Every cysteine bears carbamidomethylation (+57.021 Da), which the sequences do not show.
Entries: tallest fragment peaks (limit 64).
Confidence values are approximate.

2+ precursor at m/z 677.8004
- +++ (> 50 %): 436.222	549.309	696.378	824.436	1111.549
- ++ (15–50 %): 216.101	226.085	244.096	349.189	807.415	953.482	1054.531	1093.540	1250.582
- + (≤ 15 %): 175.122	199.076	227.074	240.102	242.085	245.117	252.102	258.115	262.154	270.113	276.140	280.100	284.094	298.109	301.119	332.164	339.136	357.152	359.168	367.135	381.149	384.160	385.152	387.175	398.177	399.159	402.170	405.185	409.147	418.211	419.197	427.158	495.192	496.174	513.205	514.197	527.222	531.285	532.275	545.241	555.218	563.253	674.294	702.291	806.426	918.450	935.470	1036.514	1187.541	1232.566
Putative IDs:
1. NEGTEQFISSSR - 99%
Modified residues: none; Formula: C55H87N17O23; Theoretical neutral mass: 1353.6161 Da; Cleavages seen: 10 of 11; Observed mass: 1353.586 Da
Ions assigned: 1111.55 -> y(10), 696.38 -> y(6), 436.22 -> y(4), 824.44 -> y(7), 549.31 -> y(5), 953.48 -> y(8), 244.10 -> b(2), 1054.53 -> y(9), 216.10 -> a(2), 1093.54 -> y(10)-18, 807.42 -> y(7)-17, 226.09 -> b(2)-18, 349.19 -> y(3), 935.47 -> y(8)-18, 806.43 -> y(7)-18, 301.12 -> b(3), 384.16 -> b(4)-18, 419.20 -> y(4)-17, 258.12 -> internal EQ, 262.15 -> y(2), 284.09 -> b(3)-17, 402.17 -> b(4), 387.18 -> internal EQF-18, 513.21 -> b(5)-18, 227.07 -> b(2)-17, 175.12 -> y(1), 240.10 -> internal EQ-18, 359.17 -> internal TEQ, 332.16 -> y(3)-17, 418.21 -> y(4)-18, 532.28 -> y(5)-17, 276.14 -> internal QF, 405.19 -> internal EQF, 1036.51 -> y(9)-18

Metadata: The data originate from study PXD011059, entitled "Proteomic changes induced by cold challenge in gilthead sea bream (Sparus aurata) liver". Source organism: Sparus aurata. Protein cleavage by trypsin. Source instrument: Q-Tof Ultima.